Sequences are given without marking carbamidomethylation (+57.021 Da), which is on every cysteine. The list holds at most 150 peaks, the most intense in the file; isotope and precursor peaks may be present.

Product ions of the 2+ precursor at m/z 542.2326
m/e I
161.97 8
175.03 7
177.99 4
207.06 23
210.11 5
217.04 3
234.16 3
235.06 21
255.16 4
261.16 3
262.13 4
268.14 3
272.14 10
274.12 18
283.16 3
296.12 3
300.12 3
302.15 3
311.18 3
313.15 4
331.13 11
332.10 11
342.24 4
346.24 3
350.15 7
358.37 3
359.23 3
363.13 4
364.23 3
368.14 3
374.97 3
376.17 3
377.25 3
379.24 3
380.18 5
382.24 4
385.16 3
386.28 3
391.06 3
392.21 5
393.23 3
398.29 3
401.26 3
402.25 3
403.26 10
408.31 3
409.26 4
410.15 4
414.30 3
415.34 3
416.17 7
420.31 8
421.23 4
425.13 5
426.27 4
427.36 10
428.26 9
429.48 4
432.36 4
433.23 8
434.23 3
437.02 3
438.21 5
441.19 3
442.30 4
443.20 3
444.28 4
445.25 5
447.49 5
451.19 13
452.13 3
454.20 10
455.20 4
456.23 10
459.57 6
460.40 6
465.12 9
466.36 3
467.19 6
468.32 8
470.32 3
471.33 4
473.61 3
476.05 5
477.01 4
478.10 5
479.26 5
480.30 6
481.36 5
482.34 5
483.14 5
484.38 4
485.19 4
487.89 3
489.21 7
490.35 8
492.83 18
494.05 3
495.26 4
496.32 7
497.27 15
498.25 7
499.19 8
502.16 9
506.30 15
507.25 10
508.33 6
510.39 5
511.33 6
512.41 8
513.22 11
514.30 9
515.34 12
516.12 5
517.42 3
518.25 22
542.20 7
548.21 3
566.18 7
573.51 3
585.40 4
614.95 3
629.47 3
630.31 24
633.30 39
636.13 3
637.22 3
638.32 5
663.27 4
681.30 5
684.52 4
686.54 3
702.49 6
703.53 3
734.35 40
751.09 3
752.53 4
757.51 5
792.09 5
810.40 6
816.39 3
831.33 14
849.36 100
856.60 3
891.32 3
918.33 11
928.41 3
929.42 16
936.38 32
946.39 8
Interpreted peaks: y1 +R (175.03) | y2 +V (274.12) | y3 +E (403.26) | y4 +D (518.25) | y5 +D (633.30) | y6 +T (734.35) | y7 +D (849.36) | y8 +S (936.38) | b2 +FS (235.06) | b3 +D (350.15) | b4 +T (451.19) | b5 +D (566.18) | b6 +D (681.30) | y7-H2O (831.33) | y8-H2O (918.33) | b4-H2O (433.23) | b5-H2O (548.21) | b6-H2O (663.27) | b8-H2O (891.32) | a2 (207.06) | b4+i (452.13)
Assignment: FSDTDDEVR
Match probability: 99%
Alternative assignments: none close
Modified residues: none
Molecular formula: C44H66N12O20
Calculated monoisotopic mass: 1082.4516 Da
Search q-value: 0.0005

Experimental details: The study's record names Mus musculus and Rattus norvegicus. Recorded for this sample: material: brain membrane fraction; treatment: affinity purification with anti-NRX1-3; method: Orbitrap Elite, CID top10. Enzymatic digestion was performed using trypsin. Fragment m/z values are accurate only to about 0.5.